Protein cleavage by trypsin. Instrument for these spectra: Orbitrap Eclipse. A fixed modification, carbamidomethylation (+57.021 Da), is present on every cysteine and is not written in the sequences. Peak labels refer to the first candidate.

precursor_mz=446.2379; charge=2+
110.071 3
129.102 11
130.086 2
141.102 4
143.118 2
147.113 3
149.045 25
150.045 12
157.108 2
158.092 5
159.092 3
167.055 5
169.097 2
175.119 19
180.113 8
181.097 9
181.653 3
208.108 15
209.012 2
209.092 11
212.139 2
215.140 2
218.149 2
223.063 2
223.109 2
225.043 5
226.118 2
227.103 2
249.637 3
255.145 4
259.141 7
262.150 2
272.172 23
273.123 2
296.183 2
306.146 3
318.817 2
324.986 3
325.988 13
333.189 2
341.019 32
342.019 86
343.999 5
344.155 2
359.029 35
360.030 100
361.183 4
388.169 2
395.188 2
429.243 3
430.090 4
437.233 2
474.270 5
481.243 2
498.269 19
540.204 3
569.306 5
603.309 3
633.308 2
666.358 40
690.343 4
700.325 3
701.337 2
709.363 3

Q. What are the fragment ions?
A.
- y1, 175.119
- y2, 272.172
- y4, 498.269
- y4(2+), 249.637
- y5, 569.306
- y6, 666.358
- b2, 226.118
- y1-H2O, 157.108
- y1-NH3, 158.092
- y2-NH3, 255.145
- y4-NH3, 481.243
- b2-H2O, 208.108
- b2-NH3, 209.092
- b3-NH3, 306.146
- b7-NH3, 700.325
- precursor-H2O(2+), 437.233

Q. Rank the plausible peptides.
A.
* QPPAPEPR (99%)

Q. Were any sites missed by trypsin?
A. Zero missed sites.

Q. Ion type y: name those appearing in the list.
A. y1, y2, y4, y5 and y6.